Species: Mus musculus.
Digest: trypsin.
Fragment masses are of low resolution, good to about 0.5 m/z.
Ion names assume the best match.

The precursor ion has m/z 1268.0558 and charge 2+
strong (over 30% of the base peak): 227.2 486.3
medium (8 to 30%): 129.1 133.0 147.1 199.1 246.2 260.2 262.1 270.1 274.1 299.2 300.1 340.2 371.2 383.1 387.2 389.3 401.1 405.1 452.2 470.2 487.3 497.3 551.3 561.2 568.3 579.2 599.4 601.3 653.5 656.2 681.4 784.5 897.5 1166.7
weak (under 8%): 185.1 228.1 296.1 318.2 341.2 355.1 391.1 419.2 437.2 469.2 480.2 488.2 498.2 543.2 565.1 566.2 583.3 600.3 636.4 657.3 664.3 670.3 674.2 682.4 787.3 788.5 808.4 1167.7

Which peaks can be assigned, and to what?
147.1 -> y1+, 260.2 -> y2+, 389.3 -> y3+, 486.3 -> y4+, 599.4 -> y5+, 670.3 -> y6+, 784.5 -> y7+, 897.5 -> y8+, 1166.7 -> y11+, 318.2 -> b3+, 419.2 -> b4+, 579.2 -> b5+, 129.1 -> y1-H2O+, 371.2 -> y3-H2O+, 469.2 -> y4-NH3+, 653.5 -> y6-NH3+, 300.1 -> b3-H2O+, 401.1 -> b4-H2O+, 561.2 -> b5-H2O+, 674.2 -> b6-H2O+, 787.3 -> b7-H2O+, 391.1 -> a4+, 551.3 -> a5+, 664.3 -> a6+, 487.3 -> y4+ 13C, 600.3 -> y5+ 13C, 1167.7 -> y11+ 13C

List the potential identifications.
{"DDSTC(cam)LLC(cam)EDC(cam)PGDLNALPELK": "very high, 99%"}

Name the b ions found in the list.
b3, b4 and b5.

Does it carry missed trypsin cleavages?
No.